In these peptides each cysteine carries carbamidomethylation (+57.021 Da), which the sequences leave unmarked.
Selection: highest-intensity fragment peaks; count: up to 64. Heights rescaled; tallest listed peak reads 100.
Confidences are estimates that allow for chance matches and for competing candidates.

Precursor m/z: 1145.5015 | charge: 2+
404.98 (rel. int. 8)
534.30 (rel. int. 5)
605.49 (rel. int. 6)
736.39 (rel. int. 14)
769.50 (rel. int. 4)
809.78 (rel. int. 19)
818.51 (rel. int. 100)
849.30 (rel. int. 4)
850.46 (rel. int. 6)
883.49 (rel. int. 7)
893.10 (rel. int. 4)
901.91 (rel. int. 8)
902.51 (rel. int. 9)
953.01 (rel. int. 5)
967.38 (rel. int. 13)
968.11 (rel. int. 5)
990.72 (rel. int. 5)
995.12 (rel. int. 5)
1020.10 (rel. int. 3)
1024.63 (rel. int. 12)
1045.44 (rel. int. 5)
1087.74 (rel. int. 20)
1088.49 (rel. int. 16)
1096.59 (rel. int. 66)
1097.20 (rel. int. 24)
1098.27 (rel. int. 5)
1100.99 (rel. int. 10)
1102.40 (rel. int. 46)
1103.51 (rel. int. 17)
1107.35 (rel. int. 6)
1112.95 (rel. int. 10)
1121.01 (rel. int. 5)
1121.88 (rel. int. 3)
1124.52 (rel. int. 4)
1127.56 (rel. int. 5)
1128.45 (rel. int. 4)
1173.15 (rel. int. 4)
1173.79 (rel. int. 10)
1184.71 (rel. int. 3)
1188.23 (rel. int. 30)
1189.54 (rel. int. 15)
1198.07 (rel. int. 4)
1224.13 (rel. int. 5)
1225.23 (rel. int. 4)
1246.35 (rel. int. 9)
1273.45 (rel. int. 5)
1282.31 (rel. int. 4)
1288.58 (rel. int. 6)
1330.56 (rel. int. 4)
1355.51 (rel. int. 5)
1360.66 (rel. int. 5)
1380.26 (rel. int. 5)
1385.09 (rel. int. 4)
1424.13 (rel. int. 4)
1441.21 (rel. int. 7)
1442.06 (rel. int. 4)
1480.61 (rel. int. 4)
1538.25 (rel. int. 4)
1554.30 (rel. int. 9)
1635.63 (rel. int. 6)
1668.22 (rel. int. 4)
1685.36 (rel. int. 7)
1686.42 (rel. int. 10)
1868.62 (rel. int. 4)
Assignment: (pyro)-QMNMS(ph)PPPGNAGPVIMSLEEK
Confidence in the match: 0.99
Chemical formula: C94H153N24O34PS3
Monoisotopic mass: 2288.9881 Da
Explained intensity: 56%
Bond coverage: 10 of 20
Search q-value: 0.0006
Residues the ladder does not order: Q1-M2, P6-A11, P13-V14, S17-L18, E19-K21
Assignments: 404.98 -> y3; 736.39 -> y6; 849.30 -> y7; 1045.44 -> y9; 1102.40 -> y10; 1635.63 -> y16; 818.51 -> y16++; 901.91 -> y17++; 967.38 -> y18++; 1024.63 -> y19++; 1188.23 -> b11; 1441.21 -> b14; 1554.30 -> b15; 1685.36 -> b16; 1868.62 -> b18-NH3; 809.78 -> y16-H2O++ or y16-NH3++; 1096.59 -> parent-H3PO4++; 1103.51 -> y10 M+1; 1442.06 -> b14 M+1

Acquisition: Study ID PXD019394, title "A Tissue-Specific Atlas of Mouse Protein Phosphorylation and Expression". The sample is from Mus musculus. Recorded for this sample: run type: fraction series; material: testis; extract: phosphopeptides, SCX-IMAC enrichment; fraction: 3. Digested with trypsin. Fragmentation was carried out by CID, with LTQ Orbitrap as the instrument. MS2 resolution: low (0.5 m/z tolerance).